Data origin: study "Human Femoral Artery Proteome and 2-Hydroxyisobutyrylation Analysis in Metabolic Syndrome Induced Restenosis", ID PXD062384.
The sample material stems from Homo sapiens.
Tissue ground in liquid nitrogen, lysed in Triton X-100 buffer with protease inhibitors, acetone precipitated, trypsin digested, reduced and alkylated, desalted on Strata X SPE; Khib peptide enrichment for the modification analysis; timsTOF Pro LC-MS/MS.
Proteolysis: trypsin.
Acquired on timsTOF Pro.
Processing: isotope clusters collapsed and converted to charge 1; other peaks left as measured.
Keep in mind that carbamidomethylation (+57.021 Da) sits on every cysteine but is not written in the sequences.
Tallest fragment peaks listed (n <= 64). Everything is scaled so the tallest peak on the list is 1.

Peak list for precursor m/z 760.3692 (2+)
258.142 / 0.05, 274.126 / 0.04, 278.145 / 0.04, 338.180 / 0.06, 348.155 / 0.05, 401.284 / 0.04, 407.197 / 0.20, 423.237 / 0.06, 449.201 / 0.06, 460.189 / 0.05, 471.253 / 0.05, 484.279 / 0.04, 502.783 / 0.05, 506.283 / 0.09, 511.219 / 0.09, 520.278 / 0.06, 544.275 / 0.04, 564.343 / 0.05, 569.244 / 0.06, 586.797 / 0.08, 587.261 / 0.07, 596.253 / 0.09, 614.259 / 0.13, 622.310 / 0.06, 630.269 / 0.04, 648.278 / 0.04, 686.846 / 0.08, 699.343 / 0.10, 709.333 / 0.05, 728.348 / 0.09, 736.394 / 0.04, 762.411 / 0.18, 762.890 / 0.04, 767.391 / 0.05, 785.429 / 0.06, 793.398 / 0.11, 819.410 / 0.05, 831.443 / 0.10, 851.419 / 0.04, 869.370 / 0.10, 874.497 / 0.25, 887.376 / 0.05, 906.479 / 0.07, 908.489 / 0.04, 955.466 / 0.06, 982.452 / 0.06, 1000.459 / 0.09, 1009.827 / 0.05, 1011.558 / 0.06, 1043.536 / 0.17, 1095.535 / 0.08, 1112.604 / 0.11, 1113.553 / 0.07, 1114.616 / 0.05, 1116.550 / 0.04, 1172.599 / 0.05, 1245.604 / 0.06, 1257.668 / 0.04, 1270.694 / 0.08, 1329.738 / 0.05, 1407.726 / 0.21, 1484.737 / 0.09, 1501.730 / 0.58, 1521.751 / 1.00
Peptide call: EFAEHICLLMEK
Certainty: 99%
Mods: only the fixed ones | Chemical formula: C67H106N16O20S2 | Theoretical neutral mass: 1518.7211 Da | Mass error: +1.8 ppm | Bonds covered: 8 of 11 | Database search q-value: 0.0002 | Taxon: Homo sapiens | Neutral mass: 1518.724 Da
Explained peaks:
407.197 → y3+
520.278 → y4+
793.398 → y6+
906.479 → y7+
1043.536 → y8+
1172.599 → y9+
586.797 → y9++
622.310 → y10++
348.155 → b3+
614.259 → b5+
887.376 → b7+
1000.459 → b8+
1113.553 → b9+
258.142 → y2-H2O+
686.846 → y11-H2O++
596.253 → b5-H2O+
709.333 → b6-H2O+
869.370 → b7-H2O+
982.452 → b8-H2O+
1095.535 → b9-H2O+